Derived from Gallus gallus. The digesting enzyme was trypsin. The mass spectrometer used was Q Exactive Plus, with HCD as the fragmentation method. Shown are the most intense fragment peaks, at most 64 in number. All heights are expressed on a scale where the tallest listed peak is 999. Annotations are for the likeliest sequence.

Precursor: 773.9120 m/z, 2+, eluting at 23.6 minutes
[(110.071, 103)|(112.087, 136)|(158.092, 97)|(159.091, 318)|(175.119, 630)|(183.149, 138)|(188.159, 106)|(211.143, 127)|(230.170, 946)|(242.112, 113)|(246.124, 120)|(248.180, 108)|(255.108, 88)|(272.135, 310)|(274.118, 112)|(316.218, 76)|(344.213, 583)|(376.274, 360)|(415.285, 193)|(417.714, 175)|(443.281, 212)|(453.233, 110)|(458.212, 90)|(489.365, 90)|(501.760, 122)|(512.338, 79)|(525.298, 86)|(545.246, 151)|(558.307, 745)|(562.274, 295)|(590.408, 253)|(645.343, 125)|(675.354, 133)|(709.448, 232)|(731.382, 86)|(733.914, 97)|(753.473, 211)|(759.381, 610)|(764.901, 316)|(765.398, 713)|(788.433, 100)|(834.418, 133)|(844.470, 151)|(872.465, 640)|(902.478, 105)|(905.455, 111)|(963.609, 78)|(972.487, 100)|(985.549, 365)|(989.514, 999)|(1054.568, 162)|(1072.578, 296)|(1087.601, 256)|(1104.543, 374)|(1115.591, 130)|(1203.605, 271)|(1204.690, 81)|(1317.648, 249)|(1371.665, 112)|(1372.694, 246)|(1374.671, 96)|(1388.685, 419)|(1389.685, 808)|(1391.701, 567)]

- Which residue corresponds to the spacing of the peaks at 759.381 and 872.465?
  Difference 113.084, in line with leucine or isoleucine (L/I) (residue mass 113.084).

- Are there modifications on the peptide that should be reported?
  Yes, record a TMT 6/10/11-plex tag on the N-terminus.

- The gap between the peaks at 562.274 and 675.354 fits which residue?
  A residue mass of 113.084, that of leucine or isoleucine (L/I), matches the observed gap of 113.080.

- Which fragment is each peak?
  y1 +R = 175.119 | y4 +SWN = 562.274 | y5 +I = 675.354 | y6 +L = 788.433 | y7 +N = 902.478 | y8 +S = 989.514 | y9 +D = 1104.543 | y10 +V = 1203.605 | b1 +[TMT6plex]-N = 344.213 | b2 +V = 443.281 | b3 +D = 558.307 | b4 +S = 645.343 | b5 +N = 759.381 | b6 +L = 872.465 | b7 +I = 985.549 | b8 +S = 1072.578 | b10 +WN = 1372.694 | y1-17 = 158.092 | y2-17 = 272.135 | y3-17 = 458.212 | y4-17 = 545.246 | y8-17 = 972.487 | b8-18 = 1054.568 | a1 = 316.218 | a2 = 415.285 | a5 = 731.382 | a6 = 844.470 | p-18^2 = 764.901 | p-17^2 = 765.398 | int(SW-28) = 246.124 | int(SW) = 274.118 | imm(R-17) = 112.087 | imm(W) = 159.091 | tag ion = 230.170

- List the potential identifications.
  [TMT6plex]-NVDSNLISWNR
Estimated probability: 0.99